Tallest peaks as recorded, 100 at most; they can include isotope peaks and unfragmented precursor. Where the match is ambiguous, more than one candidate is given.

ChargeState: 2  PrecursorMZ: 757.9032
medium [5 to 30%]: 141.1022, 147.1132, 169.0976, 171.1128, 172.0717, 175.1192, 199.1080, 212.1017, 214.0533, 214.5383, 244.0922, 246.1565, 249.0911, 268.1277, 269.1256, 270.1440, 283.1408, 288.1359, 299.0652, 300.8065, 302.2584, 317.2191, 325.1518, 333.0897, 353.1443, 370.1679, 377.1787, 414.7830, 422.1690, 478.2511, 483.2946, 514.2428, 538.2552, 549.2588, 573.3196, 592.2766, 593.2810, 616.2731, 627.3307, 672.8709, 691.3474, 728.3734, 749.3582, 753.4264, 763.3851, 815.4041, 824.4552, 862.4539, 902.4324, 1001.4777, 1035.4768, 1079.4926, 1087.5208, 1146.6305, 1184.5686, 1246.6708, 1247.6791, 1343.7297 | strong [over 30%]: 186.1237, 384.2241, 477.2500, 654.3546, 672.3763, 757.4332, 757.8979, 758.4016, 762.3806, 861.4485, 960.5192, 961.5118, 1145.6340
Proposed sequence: GNPTK(+57.02)VVAVDC(+57.02)GIK (very likely)
Calculated monoisotopic mass: 1513.7923 Da; Cleavages seen: 11 of 13; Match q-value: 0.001; From protein: Carbamoyl-phosphate synthase [ammonia], mitochondrial (Cps1, P07756); Organism: Rattus norvegicus; Measured neutral mass: 1513.792 Da; Residues whose order the peaks leave open: G1-N2, G12-I13
Marked peaks: 147.11 is y1 | 171.11 is internal VA | 172.07 is b2 | 199.11 is internal PT | 212.10 is internal NP | 269.13 is b3 | 317.22 is y3 | 353.14 is b4-NH3 | 370.17 is b4 | 384.22 is internal PTK(+57.02) | 477.25 is y4 | 478.25 is y4 isotope | 483.29 is internal PTK(+57.02)V | 538.26 is b5-NH3 | 573.32 is y10 2+ | 592.28 is y5 | 593.28 is y5 isotope | 654.35 is b6 | 672.38 is y12 2+ | 691.35 is y6 | 753.43 is b7 | 762.38 is y7 | 763.39 is y7 isotope | 824.46 is b8 | 861.45 is y8 | 862.45 is y8 isotope | 960.52 is y9 | 1145.63 is y10 | 1146.63 is y10 isotope | 1246.67 is y11 | 1247.68 is y11 isotope | 1343.73 is y12

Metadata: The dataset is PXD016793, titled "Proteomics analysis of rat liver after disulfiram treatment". In terms of species, the sample is from Rattus norvegicus. Sample conditions: strain: Sprague-Dawley; material: liver; treatment: disulfiram; dose: 100 mg/kg body weight; medium: standard diet; time: 12 weeks. Peptides were generated by digestion with trypsin. The spectra come from Q Exactive, and fragmentation was by HCD.